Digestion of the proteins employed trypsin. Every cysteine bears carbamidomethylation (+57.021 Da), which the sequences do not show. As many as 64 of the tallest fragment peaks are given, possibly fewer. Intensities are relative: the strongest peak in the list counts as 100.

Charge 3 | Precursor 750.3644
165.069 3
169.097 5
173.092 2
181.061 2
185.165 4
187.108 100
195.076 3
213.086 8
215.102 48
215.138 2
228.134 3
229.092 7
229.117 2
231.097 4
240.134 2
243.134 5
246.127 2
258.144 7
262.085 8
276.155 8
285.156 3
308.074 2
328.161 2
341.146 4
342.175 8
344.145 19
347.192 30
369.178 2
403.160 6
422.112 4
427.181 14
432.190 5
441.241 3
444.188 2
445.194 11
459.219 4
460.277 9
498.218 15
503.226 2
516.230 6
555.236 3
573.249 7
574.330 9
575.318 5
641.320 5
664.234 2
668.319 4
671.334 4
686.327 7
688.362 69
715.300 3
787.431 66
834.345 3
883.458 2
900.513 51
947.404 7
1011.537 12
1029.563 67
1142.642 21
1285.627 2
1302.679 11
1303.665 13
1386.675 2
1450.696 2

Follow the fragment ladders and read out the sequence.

A precursor at m/z 750.3644 with charge 3+ means a neutral mass of 2248.071 Da.

y ladder, read from the C-terminal end, beginning with water plus a proton (19.018):
y2 276.155: +257.137 = maybe E + K, or R + T; order not shown
y3 347.192: +71.037 = A
y4 460.277: +113.085 = L/I
y5 574.330: +114.053 = N
y6 688.362: +114.032 = N
y7 787.431: +99.069 = V
y8 900.513: +113.082 = L/I
y9 1029.563: +129.050 = E
y10 1142.642: +113.079 = L/I
y11 1302.679: +160.037 = C(+57.02)
Final y -> MH+: 946.40 = a stretch that the mass alone does not identify

Reading the b ions from the N-terminus, with a proton (1.007) as the start:
b2 215.102: +214.095 = maybe D + V; order not shown
b3 344.145: +129.043 = E
b4 445.194: +101.049 = T
b5 516.230: +71.036 = A
b6 573.249: +57.019 = G
b7 686.327: +113.078 = L/I
b9 947.404: +261.077 = maybe C(+57.02) + T, or M(+15.99) + N; order not shown

Combined: [gap 214.095]ETAGL[gap 261.077]CLELVNNLA[gap 257.137]. These steps give only the mass of each gap. L = Leu or Ile.

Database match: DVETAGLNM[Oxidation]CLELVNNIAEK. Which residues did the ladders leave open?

- DV: calculated 214.095, observed 214.095
- NM[Oxidation]: calculated 261.078, observed 261.077
- EK: calculated 257.138, observed 257.137
Its calculated mass is 2248.072 Da, and the precursor gives 2248.071.

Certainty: 99%
Annotation: internal TA (173.092), a2 (187.108), internal ET-H2O (213.086), b2 (215.102), internal LE-CO (215.138), internal LN (228.134), internal NN (229.092), internal VE (229.117), internal ET (231.097), internal LE (243.134), y2-H2O (258.144), internal NM[Oxidation] (262.085), y2 (276.155), internal GLN (285.156), internal M[Oxidation]C (308.074), internal VNN (328.161), internal NNI (342.175), b3 (344.145), y3 (347.192), b4-H2O (427.181), internal GLNM[Oxidation] (432.190), b4 (445.194), y4 (460.277), b5-H2O (498.218), b5 (516.230), b6-H2O (555.236), b6 (573.249), y5 (574.330), b7-H2O (668.319), y6-NH3 (671.334), b7 (686.327), y6 (688.362), y7 (787.431), y8 (900.513), b9 (947.404), y9-H2O (1011.537), y9 (1029.563), y10 (1142.642), y11-NH3 (1285.627), y11 (1302.679)